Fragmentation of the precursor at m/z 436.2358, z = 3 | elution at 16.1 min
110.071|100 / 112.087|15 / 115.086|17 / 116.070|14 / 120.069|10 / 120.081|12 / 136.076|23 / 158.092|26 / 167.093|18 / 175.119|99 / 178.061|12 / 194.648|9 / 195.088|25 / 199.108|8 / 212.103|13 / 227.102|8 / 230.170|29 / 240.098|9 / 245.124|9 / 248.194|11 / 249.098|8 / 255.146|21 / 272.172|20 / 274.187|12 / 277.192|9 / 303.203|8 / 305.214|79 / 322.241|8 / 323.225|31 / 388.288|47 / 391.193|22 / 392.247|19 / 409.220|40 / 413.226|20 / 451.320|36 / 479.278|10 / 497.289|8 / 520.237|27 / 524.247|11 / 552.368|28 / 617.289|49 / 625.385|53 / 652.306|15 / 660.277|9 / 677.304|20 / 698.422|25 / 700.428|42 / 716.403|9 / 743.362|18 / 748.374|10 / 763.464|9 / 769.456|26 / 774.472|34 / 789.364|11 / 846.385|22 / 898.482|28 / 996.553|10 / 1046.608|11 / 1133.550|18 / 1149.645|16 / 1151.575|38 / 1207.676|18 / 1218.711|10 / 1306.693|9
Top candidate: [+304.2071]-RGHQDFSR (0.99)
Mods: a TMTpro tag on the N-terminus; Calculated mass: 1305.6863 Da; Error: -0.5 ppm; Share of listed intensity explained: 33%; Source protein: Cytoskeleton-associated protein 4 (Ckap4, Q8BMK4); Position in protein: 118-125; Organism: Mus musculus; Stretches of unproven order: F6-S7
Annotation:
- 110.07: imm(H)
- 112.09: imm(R-NH3)
- 120.08: imm(F)
- 158.09: y1-NH3
- 175.12: y1
- 245.12: y2-NH3
- 305.21: cleaved tag
- 409.22: y3
- 524.25: y4
- 652.31: y5
- 789.36: y6
- 846.39: y7
- 898.48: b5
- 1306.69: parent

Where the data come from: Species sampled: Mus musculus. Experimental condition: material: chondrocytes; extract: total protein (unenriched); fraction: 08. The proteins had been digested by trypsin. Instrument of acquisition: Orbitrap Fusion Lumos.